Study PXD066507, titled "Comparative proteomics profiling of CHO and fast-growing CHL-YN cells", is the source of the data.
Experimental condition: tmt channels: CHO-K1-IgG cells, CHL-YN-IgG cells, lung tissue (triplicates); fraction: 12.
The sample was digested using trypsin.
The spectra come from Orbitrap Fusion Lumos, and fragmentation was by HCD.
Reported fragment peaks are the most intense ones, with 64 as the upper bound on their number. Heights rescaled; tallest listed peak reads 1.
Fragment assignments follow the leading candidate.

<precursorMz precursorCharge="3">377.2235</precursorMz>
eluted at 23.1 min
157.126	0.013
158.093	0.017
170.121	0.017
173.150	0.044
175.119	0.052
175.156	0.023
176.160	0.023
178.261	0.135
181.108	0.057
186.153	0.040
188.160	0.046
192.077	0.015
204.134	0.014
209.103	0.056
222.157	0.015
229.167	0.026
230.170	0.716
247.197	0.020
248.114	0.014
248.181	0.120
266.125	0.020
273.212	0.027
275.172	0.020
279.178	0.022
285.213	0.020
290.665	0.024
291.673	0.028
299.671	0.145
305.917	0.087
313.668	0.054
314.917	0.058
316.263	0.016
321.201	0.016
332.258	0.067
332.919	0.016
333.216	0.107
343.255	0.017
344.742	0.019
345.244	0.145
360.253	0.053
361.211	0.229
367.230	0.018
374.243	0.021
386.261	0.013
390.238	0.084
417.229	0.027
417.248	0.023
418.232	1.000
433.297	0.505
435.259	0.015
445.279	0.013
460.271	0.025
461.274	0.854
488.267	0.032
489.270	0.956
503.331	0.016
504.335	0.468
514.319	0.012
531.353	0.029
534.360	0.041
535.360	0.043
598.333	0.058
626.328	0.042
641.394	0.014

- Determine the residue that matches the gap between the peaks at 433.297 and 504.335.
  Between the peaks lies a gap of 71.038, matching alanine (A), for which the residue mass is 71.037.

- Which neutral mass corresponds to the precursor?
  It is 1128.649 Da, since (m/z − 1.00728) × 3 gives that value.

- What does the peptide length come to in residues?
  Number of residues: 7.

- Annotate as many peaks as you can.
  181.108: internal AH-CO
209.103: internal AH
230.170: tag ion
266.125: internal GAH
313.668: b4 2+
321.201: y4 2+
333.216: a1
361.211: b1
390.238: a2
418.232: b2
433.297: y2
461.274: a3
489.270: b3
504.335: y3
598.333: a4
626.328: b4
641.394: y4

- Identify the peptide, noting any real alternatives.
  (+229.16)-MGAHAGK(+229.16)
Chance of being right: 0.95